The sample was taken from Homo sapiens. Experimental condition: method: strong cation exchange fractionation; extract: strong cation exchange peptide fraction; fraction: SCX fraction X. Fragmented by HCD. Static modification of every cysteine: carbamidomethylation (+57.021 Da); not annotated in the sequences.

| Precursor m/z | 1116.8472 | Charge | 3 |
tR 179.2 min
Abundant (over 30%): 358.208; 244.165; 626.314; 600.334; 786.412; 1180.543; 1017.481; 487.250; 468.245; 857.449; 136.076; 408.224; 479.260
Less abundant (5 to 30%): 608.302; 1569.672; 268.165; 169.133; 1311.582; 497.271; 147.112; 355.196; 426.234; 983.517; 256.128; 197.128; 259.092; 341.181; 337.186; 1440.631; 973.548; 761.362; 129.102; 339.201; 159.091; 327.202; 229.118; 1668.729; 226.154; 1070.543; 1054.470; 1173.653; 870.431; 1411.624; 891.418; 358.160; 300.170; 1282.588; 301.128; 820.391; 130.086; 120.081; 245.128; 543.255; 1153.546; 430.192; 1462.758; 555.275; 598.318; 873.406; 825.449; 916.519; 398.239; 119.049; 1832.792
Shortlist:
  SAPVAAEPFLSGTSSNYVEEMYCAWLENPK isolated at M+1 | 90%
Modified residues: only the fixed ones
Calculated monoisotopic mass: 3346.5162 Da
Explained intensity: 88%
Protein's organism: Homo sapiens
Residues whose order the peaks leave open: S1-P3, P8-F9, G12-Y17
Assigned peaks:
Imm-F 120.08
y1-H2O 129.10
y1-NH3 130.09
Imm-Y 136.08
y1 147.11
Imm-W 159.09
internal PV-CO 169.13
internal PV 197.13
y2-H2O 226.15
internal VE 229.12
y2 244.17
internal PF 245.13
b3 256.13
internal EE 259.09
internal APV 268.17
internal WL 300.17
a4 327.20
b4-H2O 337.19
internal APVA 339.20
y3-NH3 341.18
b4 355.20
internal VEE 358.16
y3 358.21
a5 398.24
b5-H2O 408.22
b5 426.23
internal PVAAE 468.25
b6-H2O 479.26
y4 487.25
b6 497.27
internal WLEN 543.26
a7 598.32
y5 600.33
b7-H2O 608.30
b7 626.31
y6 786.41
y7 857.45
b9 870.43
b10 983.52
y8 1017.48
b11 1070.54
y9 1180.54
y10 1311.58
y11 1440.63
y12 1569.67
y13 1668.73